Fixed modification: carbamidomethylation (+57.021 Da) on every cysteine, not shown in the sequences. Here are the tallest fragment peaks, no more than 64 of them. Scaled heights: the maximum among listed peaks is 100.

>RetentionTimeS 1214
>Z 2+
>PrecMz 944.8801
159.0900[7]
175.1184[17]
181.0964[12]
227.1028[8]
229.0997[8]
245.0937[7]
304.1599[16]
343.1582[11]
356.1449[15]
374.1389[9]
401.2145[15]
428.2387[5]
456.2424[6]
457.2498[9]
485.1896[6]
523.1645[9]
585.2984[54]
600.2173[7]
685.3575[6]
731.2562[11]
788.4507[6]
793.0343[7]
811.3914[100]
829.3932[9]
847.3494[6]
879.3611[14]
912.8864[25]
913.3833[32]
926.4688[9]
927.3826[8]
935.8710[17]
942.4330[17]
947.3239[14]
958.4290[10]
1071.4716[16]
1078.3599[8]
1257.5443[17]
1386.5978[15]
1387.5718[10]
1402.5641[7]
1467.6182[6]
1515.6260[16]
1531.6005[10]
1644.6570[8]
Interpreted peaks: 175.12 [y1] | 304.16 [y2] | 401.21 [y3] | 585.30 [y5] | 811.39 [y7] | 942.43 [y8] | 1071.47 [y9] | 1257.54 [y11] | 1386.60 [y12] | 1515.63 [y13] | 1644.66 [y14] | 245.09 [b2] | 374.14 [b3] | 947.32 [b8] | 1078.36 [b9] | 181.10 [b2-CH4SO] | 912.89 [precursor-CH4SO^2] | 935.87 [precursor-H2O^2] | 227.10 [internal PE] | 229.10 [internal MP] | 356.14 [internal PEE] | 485.19 [internal PEEE] | 600.22 [internal PEEED] | 913.38 [precursor-CH4SO^2+i]
Best candidate: M[+15.9949]PEEEDAEMPEPSPER (98%)
Monoisotopic mass: 1887.7503 Da
Error: -2.4 ppm
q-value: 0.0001
Observed mass: 1887.746 Da
Stretches of unproven order: M1-P2, D6-A7, P10-E11, P12-S13

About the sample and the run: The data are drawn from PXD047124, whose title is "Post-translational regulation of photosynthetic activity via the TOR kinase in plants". Source organism: Nicotiana benthamiana. Proteins were cut into peptides with trypsin. Instrument: Q Exactive, HCD.